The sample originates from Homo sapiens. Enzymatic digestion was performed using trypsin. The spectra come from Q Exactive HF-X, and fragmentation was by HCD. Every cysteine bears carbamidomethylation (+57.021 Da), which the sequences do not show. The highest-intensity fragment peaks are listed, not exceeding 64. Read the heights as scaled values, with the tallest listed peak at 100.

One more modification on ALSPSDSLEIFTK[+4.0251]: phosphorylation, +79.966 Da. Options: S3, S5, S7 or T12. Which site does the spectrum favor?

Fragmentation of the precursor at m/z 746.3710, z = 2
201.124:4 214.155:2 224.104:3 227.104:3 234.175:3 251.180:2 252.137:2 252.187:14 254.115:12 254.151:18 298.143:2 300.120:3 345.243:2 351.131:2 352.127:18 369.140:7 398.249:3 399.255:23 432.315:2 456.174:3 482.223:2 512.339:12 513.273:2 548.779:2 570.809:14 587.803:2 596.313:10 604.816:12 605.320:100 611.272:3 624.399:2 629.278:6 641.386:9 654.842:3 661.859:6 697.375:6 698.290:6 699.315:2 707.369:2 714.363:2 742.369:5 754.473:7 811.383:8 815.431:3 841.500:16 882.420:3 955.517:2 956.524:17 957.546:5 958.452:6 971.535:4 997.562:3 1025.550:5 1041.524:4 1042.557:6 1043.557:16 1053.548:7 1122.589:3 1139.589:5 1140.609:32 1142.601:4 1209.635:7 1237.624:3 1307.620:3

With the modification on S3 there is a fit to b3 at 352.127, y9 at 1043.557 and y10 at 1140.609; with it on S5 there is not. With the modification on S3 there is a fit to b3 at 352.127, y8 at 956.524 and y10 at 1140.609; with it on S7 there is not. Compatible with b3 at 352.127, y3 at 399.255 and y10 at 1140.609: S3. Not compatible: T12. S3 carries the modification: ALS[+79.9663]PSDSLEIFTK[+4.0251].

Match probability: 0.99
What each peak is: y11-H3PO4 2+ 605.32, y10 1140.61, y3 399.26, b3-H3PO4 254.15, b3 352.13, y8 956.52, y9 1043.56, y7 841.50, y2 252.19, y10 2+ 570.81, y4 512.34, y5 641.39, y6 754.47, y11-H3PO4 1209.64, y12-H3PO4 2+ 661.86, parent-H3PO4 2+ 697.38, internal PSDSLE 629.28, y9-H2O 1025.55, internal SL 201.12, y10-H2O 1122.59, internal PSD 300.12, b9-H3PO4 882.42, y2-H2O 234.18, y11 1307.62, y9-H2O 2+ 513.27